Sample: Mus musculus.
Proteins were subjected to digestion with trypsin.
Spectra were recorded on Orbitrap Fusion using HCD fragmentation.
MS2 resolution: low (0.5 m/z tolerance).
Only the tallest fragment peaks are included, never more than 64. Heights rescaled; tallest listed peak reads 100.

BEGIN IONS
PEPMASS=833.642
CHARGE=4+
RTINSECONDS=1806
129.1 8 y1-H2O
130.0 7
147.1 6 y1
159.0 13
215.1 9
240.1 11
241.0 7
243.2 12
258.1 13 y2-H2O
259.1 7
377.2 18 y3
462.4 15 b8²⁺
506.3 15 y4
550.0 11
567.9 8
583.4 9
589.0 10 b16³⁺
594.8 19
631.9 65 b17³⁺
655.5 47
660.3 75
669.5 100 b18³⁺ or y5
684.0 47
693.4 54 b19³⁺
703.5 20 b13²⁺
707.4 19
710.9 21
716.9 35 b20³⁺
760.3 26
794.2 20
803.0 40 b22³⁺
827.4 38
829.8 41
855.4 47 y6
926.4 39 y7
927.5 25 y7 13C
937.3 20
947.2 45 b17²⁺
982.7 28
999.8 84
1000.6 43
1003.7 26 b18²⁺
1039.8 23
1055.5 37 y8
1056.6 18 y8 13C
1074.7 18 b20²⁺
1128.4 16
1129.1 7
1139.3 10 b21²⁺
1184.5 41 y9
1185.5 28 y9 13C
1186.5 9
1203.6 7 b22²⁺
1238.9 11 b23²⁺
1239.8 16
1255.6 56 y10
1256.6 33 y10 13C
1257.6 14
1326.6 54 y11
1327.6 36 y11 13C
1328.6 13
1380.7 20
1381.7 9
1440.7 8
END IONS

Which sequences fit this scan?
{"TGEGHRREPADAKTEEQIAAEEAWYETEK": "secure"}

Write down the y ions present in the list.
y1, y3, y4, y6, y7, y8, y9, y10 and y11.

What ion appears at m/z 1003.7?
m/z 1003.7: b18²⁺, the first 18 residues (TGEGHRREPADAKTEEQI), charge 2+.